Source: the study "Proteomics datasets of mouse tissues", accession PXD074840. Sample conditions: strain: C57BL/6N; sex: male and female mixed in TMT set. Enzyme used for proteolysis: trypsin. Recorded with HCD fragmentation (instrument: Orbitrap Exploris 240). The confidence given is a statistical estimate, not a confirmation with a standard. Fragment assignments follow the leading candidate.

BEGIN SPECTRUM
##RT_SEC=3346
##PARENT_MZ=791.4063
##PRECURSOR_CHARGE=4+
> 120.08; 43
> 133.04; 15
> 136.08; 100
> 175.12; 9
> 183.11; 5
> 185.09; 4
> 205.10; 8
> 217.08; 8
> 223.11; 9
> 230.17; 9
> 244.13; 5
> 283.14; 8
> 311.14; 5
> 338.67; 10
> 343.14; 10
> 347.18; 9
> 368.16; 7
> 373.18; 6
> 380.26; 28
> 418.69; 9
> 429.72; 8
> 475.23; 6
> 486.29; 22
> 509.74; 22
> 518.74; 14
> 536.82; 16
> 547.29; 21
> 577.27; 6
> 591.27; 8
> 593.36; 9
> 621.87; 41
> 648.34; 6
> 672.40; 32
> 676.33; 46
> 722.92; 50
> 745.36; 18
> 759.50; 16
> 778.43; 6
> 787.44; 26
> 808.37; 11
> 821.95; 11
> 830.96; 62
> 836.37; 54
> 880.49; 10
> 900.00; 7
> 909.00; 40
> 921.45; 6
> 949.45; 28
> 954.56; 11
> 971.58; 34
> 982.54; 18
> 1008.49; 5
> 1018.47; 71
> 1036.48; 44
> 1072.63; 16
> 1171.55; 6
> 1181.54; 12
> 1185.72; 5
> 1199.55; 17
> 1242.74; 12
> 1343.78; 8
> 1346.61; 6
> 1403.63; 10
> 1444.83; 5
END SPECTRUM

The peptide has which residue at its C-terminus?
R, arginine.

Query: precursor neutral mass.
Subtract 1.00728 from the m/z and multiply the result by 4: 3161.596 Da.

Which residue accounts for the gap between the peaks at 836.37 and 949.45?
Spacing 113.08 -> leucine or isoleucine (L/I), residue mass 113.08.

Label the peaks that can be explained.
| m/z | ion |
|---|---|
| 120.08 | immonium F |
| 133.04 | immonium C(cam) |
| 136.08 | immonium Y |
| 175.12 | y_1 |
| 205.10 | int FG |
| 217.08 | int SE |
| 230.17 | tag ion |
| 244.13 | int GVS |
| 283.14 | int YF-CO |
| 311.14 | int YF |
| 368.16 | int YFG |
| 380.26 | y_4++ |
| 486.29 | y_6++ |
| 536.82 | y_7++ |
| 547.29 | b_3 |
| 593.36 | y_8++ |
| 621.87 | y_9++ |
| 648.34 | a_4 |
| 672.40 | y_10++ |
| 676.33 | b_4 |
| 722.92 | y_11++ |
| 759.50 | y_4 |
| 778.43 | y_12-H2O++ |
| 787.44 | y_12++ |
| 808.37 | a_5 |
| 821.95 | y_13-H2O++ |
| 830.96 | y_13++ |
| 836.37 | b_5 |
| 880.49 | y_14++ |
| 900.00 | y_15-H2O++ |
| 909.00 | y_15++ |
| 921.45 | a_6 |
| 949.45 | b_6 |
| 954.56 | y_6-NH3 |
| 971.58 | y_6 |
| 982.54 | y_16++ |
| 1008.49 | a_7 |
| 1018.47 | b_7-H2O |
| 1036.48 | b_7 |
| 1072.63 | y_7 |
| 1171.55 | a_8 |
| 1181.54 | b_8-H2O |
| 1185.72 | y_8 |
| 1199.55 | b_8 |
| 1242.74 | y_9 |
| 1343.78 | y_10 |
| 1346.61 | b_9 |
| 1403.63 | b_10 |
| 1444.83 | y_11 |

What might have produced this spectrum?
[+229.1629]-STEEC[+57.0215]LSYFGVSETTGLTPDQVK[+229.1629]R
Confidence: high, 99%